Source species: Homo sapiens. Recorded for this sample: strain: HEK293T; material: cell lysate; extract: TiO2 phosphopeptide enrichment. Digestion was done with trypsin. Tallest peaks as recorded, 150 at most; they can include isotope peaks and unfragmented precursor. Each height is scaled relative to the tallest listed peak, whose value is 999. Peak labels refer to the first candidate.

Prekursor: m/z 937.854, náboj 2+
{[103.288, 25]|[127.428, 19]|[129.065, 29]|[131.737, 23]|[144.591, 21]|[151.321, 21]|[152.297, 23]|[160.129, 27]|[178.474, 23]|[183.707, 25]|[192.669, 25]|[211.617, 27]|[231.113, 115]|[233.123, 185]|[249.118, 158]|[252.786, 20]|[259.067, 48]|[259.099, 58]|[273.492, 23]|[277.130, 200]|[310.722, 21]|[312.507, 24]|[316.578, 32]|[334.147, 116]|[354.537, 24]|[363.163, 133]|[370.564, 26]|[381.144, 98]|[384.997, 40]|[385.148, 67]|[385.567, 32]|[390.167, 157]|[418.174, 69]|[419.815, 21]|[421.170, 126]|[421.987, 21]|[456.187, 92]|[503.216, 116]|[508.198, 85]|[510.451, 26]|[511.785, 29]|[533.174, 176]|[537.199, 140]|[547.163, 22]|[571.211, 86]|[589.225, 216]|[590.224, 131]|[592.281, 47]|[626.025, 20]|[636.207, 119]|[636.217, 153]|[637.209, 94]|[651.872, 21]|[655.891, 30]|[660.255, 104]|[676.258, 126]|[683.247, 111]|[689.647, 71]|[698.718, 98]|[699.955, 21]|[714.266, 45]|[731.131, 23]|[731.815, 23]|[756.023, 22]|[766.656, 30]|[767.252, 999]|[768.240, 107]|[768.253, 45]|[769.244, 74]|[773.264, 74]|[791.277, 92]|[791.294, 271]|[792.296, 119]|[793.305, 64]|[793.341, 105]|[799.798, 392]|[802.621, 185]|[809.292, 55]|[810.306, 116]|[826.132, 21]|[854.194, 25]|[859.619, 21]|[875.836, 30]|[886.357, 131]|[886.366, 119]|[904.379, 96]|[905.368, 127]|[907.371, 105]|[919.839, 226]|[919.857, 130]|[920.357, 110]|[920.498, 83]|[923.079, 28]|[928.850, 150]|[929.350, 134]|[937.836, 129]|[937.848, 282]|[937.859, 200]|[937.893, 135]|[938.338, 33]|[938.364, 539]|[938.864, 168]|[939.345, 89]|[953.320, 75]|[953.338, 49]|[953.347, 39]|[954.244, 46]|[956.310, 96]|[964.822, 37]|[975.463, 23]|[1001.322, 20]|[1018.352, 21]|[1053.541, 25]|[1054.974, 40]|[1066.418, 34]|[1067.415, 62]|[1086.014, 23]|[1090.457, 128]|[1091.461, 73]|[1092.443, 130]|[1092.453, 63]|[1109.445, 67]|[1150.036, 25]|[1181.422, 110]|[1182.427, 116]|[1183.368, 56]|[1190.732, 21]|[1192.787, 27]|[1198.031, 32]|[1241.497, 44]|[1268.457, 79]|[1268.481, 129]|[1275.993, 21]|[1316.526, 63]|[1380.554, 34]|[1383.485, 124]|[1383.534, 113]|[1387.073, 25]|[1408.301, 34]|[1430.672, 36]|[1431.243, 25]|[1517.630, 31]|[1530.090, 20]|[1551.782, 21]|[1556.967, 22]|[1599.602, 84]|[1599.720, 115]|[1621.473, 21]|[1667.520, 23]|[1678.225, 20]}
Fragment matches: y4 636.207 | y5 767.252 | y6 953.338 | y7 1066.418 | y8 1181.422 | y9 1268.481 | y10 1383.485 | y13++ 799.798 | b4 421.170 | b8 809.292 | y10-H2O++ 683.247 | y13-NH3++ 791.294 | b6-H2O 589.225 | b7-H2O 676.258 | b8-H2O 791.277 | b9-H2O 904.379 | b10-H2O 1090.457 | a2 249.118 | precursor-H2O++ 928.850 | precursor++ 937.848 | int(FGSA) 363.163 | b6-H2O M+1 590.224 | y4 M+1 637.209 | y5 M+1 768.253 | precursor-H2O++ M+1 929.350 | b10-H2O M+1 1091.461 | y8 M+1 1182.427
Sequence: EFGSADSDLWMDY[Phospho]MK (confidence 99%)
Modifications: phosphorylation on Y13
Elemental formula: C79H112N17O30PS2
Calculated mass: 1873.6940 Da
Backbone bonds with an ion: 9 of 14
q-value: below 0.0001
Protein: U3 small nucleolar RNA-associated protein 6 homolog (UTP6, Q9NYH9)
Protein positions: 539-553
Taxon: Homo sapiens
Stretches of unproven order: E1-F2, G3-S4, D12-K15